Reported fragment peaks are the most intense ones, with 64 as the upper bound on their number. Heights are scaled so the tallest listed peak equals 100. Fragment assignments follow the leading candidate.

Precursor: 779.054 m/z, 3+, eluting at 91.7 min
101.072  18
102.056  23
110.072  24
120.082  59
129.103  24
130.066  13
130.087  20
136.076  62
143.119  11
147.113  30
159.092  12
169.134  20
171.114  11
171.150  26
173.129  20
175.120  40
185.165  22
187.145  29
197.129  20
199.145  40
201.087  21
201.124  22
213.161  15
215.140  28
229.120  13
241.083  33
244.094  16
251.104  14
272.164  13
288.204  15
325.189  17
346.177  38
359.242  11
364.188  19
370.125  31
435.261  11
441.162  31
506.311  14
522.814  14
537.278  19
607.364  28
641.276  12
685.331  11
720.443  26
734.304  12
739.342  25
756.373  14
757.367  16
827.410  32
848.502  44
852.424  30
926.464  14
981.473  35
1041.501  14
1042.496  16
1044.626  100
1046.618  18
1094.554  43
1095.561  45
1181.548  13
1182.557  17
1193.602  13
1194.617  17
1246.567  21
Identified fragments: immonium Q = 101.072; a_1 = 102.056; immonium F = 120.082; y_1 = 175.120; b_2-H2O = 241.083; AVT internal = 272.164; y_2 = 288.204; PVQ internal = 325.189; y_3 = 359.242; b_3-H2O = 370.125; b_4-H2O = 441.162; y_4 = 506.311; y_9(2+) = 522.814; y_5 = 607.364; b_6-H2O = 641.276; y_6 = 720.443; y_7 = 848.502; y_9 = 1044.626; y_19-H2O(2+) = 1094.554
Best candidate: EEEAVTIEM[+15.9949]NEPVQLTFALR
Estimated probability: 90%
Molecular formula: C101H163N25O36S; Calculated mass: 2334.1413 Da; Intensity explained: 37%; Backbone bonds with an ion: 8 of 19; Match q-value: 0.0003; From protein: Proliferating cell nuclear antigen (PCNA, P12004); Protein's organism: Homo sapiens; Order not shown by the fragments: E1-E11, P12-V13
Looks chimeric with: YSLVLELSDSGAFR (2+), giving b_2 = 251.104; b_3 = 364.188; y_5 = 537.278; y_7 = 739.342; y_8 = 852.424; y_9 = 981.473

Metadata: The sample originates from Homo sapiens. Experimental condition: strain: U-2 OS; material: cells. For digestion, trypsin was used. Spectra were recorded on Q Exactive HF using HCD fragmentation.